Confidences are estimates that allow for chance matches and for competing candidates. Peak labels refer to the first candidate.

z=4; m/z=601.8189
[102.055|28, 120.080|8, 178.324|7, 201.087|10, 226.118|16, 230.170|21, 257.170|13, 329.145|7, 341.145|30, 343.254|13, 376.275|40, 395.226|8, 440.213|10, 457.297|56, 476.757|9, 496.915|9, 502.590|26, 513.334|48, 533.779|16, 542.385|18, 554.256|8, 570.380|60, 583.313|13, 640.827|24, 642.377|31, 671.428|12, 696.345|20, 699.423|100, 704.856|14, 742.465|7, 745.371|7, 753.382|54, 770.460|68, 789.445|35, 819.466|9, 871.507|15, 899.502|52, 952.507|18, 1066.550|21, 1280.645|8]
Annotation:
376.275	y1+ +K[+229.1629]
513.334	y2+ +H
257.170	y2++
642.377	y3+ +E
789.445	y4+ +F
395.226	y4++
952.507	y5+ +Y
476.757	y5++
1066.550	y6+ +N
533.779	y6++
583.313	y7++ +V
1280.645	y8+ +D
640.827	y8++
704.856	y9++ +Q
753.382	y10++ +P
502.590	y10+++
343.254	b1+ +[+229.1629]-I
457.297	b2+ +N
570.380	b3+ +L
699.423	b4+ +E
770.460	b5+ +A
899.502	b6+ +E
696.345	y9-NH3++
542.385	a3+
671.428	a4+
742.465	a5+
871.507	a6+
201.087	internal EA
226.118	internal PQ
329.145	internal DVN
341.145	internal PQD
440.213	internal PQDV
554.256	internal PQDVN
102.055	immonium E
120.080	immonium F
230.170	tag ion
Proposed sequence: [+229.1629]-INLEAEPQDVNYFEHK[+229.1629] (99%)
Precursor mass error: -0.5 ppm; Share of listed intensity explained: 97%; Bonds covered: 15 of 15; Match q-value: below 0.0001; Source protein: PDZ and LIM domain protein 3 (Pdlim3, A0A1B0GSX6); Observed mass: 2403.246 Da; Residues whose order the peaks leave open: none

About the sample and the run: Sample organism: Mus musculus. Recorded for this sample: strain: C57BL/6J; material: quadriceps muscle; extract: TiO2 phosphopeptide enrichment (acetyl-lysine flow-through); sex: female; mixed groups: young, aged, aged + Corylin, pooled reference. The proteins underwent trypsin digestion. Instrument: Orbitrap Fusion Lumos.